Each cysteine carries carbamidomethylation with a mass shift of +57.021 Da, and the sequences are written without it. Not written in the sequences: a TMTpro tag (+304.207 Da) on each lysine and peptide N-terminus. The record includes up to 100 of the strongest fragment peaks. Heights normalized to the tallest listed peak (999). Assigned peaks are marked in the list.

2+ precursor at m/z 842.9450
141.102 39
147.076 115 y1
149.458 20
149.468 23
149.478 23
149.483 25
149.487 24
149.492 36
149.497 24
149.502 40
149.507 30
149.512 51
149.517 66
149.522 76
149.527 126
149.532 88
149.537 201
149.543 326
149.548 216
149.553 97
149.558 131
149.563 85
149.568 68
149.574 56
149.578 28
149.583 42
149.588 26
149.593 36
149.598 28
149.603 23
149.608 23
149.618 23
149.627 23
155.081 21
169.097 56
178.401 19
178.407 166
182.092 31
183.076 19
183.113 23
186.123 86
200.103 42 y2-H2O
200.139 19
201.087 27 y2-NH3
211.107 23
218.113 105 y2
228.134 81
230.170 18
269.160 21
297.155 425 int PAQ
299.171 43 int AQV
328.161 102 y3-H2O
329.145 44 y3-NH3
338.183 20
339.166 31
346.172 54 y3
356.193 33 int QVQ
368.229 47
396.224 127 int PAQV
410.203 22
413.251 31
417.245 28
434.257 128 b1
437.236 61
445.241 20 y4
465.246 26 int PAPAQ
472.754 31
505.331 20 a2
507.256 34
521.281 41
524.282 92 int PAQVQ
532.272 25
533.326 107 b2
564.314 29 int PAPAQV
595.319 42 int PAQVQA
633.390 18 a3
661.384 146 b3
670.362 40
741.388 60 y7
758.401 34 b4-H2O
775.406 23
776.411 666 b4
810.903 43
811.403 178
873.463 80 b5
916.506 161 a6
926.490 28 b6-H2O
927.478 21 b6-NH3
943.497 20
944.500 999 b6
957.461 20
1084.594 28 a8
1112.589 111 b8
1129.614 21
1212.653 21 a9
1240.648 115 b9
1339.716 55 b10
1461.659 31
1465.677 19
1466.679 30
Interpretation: EVQDPAPAQVQAQ (99%)
Mods: only the fixed ones | Molecular formula: C66[13C]7H118N18[15N]2O25 | Calculated mass: 1683.8753 Da | Intensity explained: 54% | Species: Homo sapiens | Observed mass: 1683.875 Da | Residues the ladder does not order: P7-A8

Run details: Sample from Homo sapiens. Experimental condition: strain: HCT116; material: cell lysate; extract: soluble fraction after 48-58 °C heat gradient; multiplexed treatments: water control, O-acetyl-ADP-ribose, ADP-ribose, nicotinamide, NAD, AMP (1 mM each). Digestion protease: trypsin. Instrument: Orbitrap Fusion Lumos, HCD.